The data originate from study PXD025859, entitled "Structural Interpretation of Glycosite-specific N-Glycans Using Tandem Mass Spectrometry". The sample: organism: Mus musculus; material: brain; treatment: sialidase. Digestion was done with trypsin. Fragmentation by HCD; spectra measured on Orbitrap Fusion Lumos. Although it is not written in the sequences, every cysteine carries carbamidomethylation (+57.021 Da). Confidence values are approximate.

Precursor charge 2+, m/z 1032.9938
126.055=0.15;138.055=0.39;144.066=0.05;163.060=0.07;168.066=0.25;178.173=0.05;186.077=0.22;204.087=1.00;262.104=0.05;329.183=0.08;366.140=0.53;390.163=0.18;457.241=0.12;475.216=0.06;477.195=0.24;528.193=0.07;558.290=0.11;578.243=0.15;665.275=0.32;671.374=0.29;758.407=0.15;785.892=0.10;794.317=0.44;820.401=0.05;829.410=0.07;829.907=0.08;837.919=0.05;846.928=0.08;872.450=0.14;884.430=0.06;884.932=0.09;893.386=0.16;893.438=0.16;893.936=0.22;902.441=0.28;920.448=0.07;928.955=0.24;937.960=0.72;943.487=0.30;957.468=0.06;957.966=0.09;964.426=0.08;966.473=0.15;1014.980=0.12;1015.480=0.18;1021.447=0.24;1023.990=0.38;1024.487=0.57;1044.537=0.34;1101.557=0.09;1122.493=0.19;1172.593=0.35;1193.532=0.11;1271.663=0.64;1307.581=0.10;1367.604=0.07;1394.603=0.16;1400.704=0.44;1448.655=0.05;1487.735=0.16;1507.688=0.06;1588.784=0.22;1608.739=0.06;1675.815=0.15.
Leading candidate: KAEGATLSNATGAVESTSQAGD
Match probability: 0.99
PTMs: none | Calculated monoisotopic mass: 2063.9607 Da | Error: +6.0 ppm | Share of listed intensity explained: 72% | Cleavages seen: 18 of 21 | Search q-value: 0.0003 | Protein match: Protein kinase C and casein kinase substrate in neurons protein 1 (Pacsin1, Q61644) | Organism: Mus musculus | Neutral mass: 2063.973 Da | Peptide ends: one end was not made by the enzyme
Annotated peaks: b20++ at 937.960, b14 at 1271.663, p-H2O++ isotope at 1024.487, y8 at 794.317, b15 at 1400.704, p-H2O++ at 1023.990, b13 at 1172.593, b11 at 1044.537, y7 at 665.275, b10 at 943.487, b7 at 671.374, b19++ at 902.441, y11 at 1021.447, y5 at 477.195, b20-H2O++ at 928.955, b19-NH3++ at 893.936, b17 at 1588.784, y12 at 1122.493, y4 at 390.163, y15 at 1394.603, b19-H2O++ at 893.438, y9 at 893.386, b16 at 1487.735, b21++ at 966.473, b8 at 758.407, y6 at 578.243, b18 at 1675.815, b9 at 872.450, b5 at 457.241, y13 at 1193.532, b6 at 558.290, y14 at 1307.581, b17-H2O++ at 785.892, b21-NH3++ at 957.966, b12 at 1101.557, b18-H2O++ isotope at 829.907, b3 at 329.183, y10 at 964.426, b18-H2O++ at 829.410, b21-H2O++ at 957.468, y17 at 1608.739, y16 at 1507.688, y3 at 262.104